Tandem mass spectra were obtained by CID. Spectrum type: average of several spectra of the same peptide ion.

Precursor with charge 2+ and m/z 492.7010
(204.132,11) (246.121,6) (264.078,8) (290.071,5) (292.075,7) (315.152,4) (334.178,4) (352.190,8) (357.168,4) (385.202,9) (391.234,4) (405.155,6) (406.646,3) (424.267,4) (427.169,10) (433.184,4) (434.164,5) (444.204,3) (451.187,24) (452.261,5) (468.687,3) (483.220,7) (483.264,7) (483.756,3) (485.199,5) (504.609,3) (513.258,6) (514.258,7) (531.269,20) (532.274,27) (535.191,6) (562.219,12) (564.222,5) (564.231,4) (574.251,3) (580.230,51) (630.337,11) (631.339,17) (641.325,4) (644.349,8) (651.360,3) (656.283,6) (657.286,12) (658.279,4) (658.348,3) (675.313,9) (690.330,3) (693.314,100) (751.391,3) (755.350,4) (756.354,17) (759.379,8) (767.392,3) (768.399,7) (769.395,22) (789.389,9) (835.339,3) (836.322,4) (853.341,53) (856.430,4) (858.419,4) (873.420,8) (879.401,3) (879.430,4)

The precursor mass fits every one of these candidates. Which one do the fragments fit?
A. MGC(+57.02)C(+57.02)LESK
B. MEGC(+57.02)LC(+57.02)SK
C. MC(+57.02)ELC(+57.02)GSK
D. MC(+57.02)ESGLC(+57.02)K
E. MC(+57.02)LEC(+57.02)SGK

Option E: MC(+57.02)LEC(+57.02)SGK. Matches (b and y ions) = 2 for A, 2 for B, 5 for C, 4 for D and 8 for E.

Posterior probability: 0.99
Marked peaks: 204.13 is y2; 264.08 is a2; 290.07 is int(EC(+57.02)); 292.08 is b2; 405.16 is b3; 427.17 is y7++; 433.18 is y4-H2O; 434.16 is y4-NH3; 451.19 is y4; 562.22 is y5-H2O; 580.23 is y5; 675.31 is y6-H2O; 693.31 is y6; 835.34 is y7-H2O; 836.32 is y7-NH3; 853.34 is y7